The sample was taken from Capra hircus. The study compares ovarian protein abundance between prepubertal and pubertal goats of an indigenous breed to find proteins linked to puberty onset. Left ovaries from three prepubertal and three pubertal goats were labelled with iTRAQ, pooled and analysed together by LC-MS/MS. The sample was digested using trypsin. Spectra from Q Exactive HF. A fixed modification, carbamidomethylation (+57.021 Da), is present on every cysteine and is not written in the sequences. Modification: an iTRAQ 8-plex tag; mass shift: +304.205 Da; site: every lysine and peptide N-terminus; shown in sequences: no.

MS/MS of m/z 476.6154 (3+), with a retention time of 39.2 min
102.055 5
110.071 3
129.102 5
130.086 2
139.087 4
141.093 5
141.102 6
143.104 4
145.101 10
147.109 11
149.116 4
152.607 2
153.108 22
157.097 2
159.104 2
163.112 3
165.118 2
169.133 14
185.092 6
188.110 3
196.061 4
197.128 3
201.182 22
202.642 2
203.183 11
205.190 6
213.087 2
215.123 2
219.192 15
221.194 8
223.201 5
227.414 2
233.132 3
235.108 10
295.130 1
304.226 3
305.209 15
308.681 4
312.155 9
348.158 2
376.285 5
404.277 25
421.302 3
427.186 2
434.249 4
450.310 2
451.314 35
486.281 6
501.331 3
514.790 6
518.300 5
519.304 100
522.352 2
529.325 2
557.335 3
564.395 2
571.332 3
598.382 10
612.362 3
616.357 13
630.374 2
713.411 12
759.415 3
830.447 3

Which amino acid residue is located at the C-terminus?
K, that is, lysine.

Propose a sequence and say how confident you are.
VDPVN(deam)FK (confidence 0.99)

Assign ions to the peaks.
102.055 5 n/a
110.071 3 n/a
129.102 5 n/a
130.086 2 n/a
139.087 4 n/a
141.093 5 n/a
141.102 6 n/a
143.104 4 n/a
145.101 10 n/a
147.109 11 n/a
149.116 4 n/a
152.607 2 n/a
153.108 22 n/a
157.097 2 n/a
159.104 2 n/a
163.112 3 n/a
165.118 2 n/a
169.133 14 internal PV-28
185.092 6 internal DP-28
188.110 3 n/a
196.061 4 n/a
197.128 3 internal PV
201.182 22 n/a
202.642 2 n/a
203.183 11 n/a
205.190 6 n/a
213.087 2 internal DP
215.123 2 n/a
219.192 15 n/a
221.194 8 n/a
223.201 5 n/a
227.414 2 n/a
233.132 3 n/a
235.108 10 n/a
295.130 1 n/a
304.226 3 n/a
305.209 15 tag ion
308.681 4 n/a
312.155 9 internal DPV
348.158 2 n/a
376.285 5 a1
404.277 25 b1
421.302 3 n/a
427.186 2 n/a
434.249 4 n/a
450.310 2 n/a
451.314 35 y1
486.281 6 n/a
501.331 3 n/a
514.790 6 n/a
518.300 5 n/a
519.304 100 b2
522.352 2 n/a
529.325 2 n/a
557.335 3 n/a
564.395 2 n/a
571.332 3 n/a
598.382 10 y2
612.362 3 n/a
616.357 13 b3
630.374 2 n/a
713.411 12 y3
759.415 3 n/a
830.447 3 b5

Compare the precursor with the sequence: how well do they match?
Expected m/z 476.6167; deviation -2.6 ppm.

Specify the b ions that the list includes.
b1, b2, b3 and b5.